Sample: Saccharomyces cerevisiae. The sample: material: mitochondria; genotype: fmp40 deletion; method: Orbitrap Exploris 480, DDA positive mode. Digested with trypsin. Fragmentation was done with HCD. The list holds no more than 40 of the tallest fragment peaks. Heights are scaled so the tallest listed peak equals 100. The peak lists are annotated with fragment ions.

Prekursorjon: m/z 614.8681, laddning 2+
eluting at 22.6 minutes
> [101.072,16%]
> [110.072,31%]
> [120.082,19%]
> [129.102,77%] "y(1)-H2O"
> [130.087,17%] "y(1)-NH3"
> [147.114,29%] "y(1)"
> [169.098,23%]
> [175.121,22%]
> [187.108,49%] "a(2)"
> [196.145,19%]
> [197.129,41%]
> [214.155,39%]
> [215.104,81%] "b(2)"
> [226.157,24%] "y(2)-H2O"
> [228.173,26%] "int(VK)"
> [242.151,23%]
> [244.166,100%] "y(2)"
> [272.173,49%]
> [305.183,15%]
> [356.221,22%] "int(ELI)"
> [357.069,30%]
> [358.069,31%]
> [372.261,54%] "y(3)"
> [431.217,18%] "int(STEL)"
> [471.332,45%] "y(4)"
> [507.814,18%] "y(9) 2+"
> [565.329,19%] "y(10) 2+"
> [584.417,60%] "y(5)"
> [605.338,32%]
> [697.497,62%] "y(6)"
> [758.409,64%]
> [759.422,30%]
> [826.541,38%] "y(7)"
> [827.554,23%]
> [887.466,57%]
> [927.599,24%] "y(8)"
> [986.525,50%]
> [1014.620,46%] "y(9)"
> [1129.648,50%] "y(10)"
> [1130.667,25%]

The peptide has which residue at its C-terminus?
K (lysine).

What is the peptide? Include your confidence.
VDSTELIVKPK
Assignment confidence: 90%

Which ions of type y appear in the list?
y1, y2, y3, y4, y5, y6, y7, y8, y9 and y10.

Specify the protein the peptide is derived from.
Mitochondrial fusion and transport protein UGO1 (UGO1, Q03327), residues 440 to 450.

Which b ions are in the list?
b2.